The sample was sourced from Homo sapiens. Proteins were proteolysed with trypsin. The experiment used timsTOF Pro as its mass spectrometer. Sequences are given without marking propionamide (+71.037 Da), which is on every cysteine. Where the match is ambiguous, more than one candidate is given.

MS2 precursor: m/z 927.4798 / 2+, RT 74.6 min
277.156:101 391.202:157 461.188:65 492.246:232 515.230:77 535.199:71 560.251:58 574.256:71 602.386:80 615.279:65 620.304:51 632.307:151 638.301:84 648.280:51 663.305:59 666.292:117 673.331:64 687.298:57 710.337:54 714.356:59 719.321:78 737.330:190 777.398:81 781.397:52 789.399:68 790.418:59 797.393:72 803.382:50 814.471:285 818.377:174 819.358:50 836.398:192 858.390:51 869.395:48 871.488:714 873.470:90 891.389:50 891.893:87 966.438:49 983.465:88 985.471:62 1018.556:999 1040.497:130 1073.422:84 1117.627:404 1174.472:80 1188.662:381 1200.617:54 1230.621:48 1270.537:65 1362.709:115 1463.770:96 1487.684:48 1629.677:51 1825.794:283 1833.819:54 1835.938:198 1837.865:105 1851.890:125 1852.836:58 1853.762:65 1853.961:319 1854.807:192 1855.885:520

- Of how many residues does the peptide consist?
  It contains 17 residues.

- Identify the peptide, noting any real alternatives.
  LYNTCAVFGPDGTLLAK
Posterior probability: 99%
Next best: none found

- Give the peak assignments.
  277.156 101 b2
391.202 157 b3
461.188 65 ?
492.246 232 b4
515.230 77 ?
535.199 71 ?
560.251 58 ?
574.256 71 ?
602.386 80 y6
615.279 65 ?
620.304 51 ?
632.307 151 ?
638.301 84 a5
648.280 51 b5-H2O
663.305 59 ?
666.292 117 b5
673.331 64 ?
687.298 57 ?
710.337 54 ?
714.356 59 ?
719.321 78 b6-H2O
737.330 190 b6
777.398 81 ?
781.397 52 ?
789.399 68 y15²⁺
790.418 59 ?
797.393 72 ?
803.382 50 ?
814.471 285 y8
818.377 174 ?
819.358 50 ?
836.398 192 b7
858.390 51 ?
869.395 48 ?
871.488 714 y9
873.470 90 ?
891.389 50 ?
891.893 87 ?
966.438 49 b8-NH3
983.465 88 b8
985.471 62 ?
1018.556 999 y10
1040.497 130 b9
1073.422 84 ?
1117.627 404 y11
1174.472 80 ?
1188.662 381 y12
1200.617 54 ?
1230.621 48 ?
1270.537 65 ?
1362.709 115 y13
1463.770 96 y14
1487.684 48 ?
1629.677 51 ?
1825.794 283 ?
1833.819 54 ?
1835.938 198 ?
1837.865 105 ?
1851.890 125 ?
1852.836 58 ?
1853.762 65 ?
1853.961 319 p
1854.807 192 ?
1855.885 520 ?

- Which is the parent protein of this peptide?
  Omega-amidase NIT2 (NIT2, Q9NQR4), residues 93 to 109.

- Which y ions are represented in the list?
  y6, y8, y9, y10, y11, y12, y13, y14 and y15.

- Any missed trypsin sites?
  It has none.